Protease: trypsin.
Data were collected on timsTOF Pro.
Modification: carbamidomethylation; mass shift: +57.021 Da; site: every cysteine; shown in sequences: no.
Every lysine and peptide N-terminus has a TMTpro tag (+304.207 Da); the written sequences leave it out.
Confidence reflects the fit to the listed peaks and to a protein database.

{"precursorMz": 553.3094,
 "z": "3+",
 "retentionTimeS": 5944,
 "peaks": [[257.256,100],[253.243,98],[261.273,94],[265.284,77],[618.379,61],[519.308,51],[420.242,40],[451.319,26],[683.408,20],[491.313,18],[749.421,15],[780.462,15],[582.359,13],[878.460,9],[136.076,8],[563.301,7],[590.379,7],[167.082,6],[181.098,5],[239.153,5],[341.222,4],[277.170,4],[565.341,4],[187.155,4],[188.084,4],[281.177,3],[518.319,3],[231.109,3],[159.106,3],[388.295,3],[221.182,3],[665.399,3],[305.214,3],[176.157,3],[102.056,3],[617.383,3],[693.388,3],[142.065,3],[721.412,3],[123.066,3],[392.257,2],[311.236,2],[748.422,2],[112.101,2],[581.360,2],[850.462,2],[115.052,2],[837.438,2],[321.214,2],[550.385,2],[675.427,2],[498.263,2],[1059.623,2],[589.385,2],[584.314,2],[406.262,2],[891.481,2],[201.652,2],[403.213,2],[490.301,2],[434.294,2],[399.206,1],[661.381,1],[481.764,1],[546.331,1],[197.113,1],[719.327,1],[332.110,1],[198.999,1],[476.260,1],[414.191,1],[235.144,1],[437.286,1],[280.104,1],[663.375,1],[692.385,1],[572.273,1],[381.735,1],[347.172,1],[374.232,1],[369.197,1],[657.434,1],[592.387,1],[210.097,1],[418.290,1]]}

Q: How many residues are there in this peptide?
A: Number of residues: 9.

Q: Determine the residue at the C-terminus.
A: Lysine (K).

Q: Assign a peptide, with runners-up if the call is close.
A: DVVMEPTMK
Reliability: 99%
Alternative assignments: n/a

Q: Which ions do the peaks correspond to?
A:
m/z 102.056: imm E
m/z 305.214: tag ion
m/z 420.242: b1
m/z 434.294: y1-NH3
m/z 451.319: y1
m/z 491.313: a2
m/z 519.308: b2
m/z 582.359: y2
m/z 590.379: a3
m/z 618.379: b3
m/z 665.399: y3-H2O
m/z 683.408: y3
m/z 749.421: b4
m/z 780.462: y4
m/z 850.462: a5
m/z 878.460: b5

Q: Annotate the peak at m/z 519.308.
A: The peak at m/z 519.308 is assigned to b2, which represents the first 2 residues (DV), charge 1+.

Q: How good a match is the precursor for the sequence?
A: Calculation gives m/z 553.3098, hence an error of -0.7 ppm.

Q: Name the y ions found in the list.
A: y1, y2, y3 and y4.

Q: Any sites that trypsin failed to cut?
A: The peptide contains none.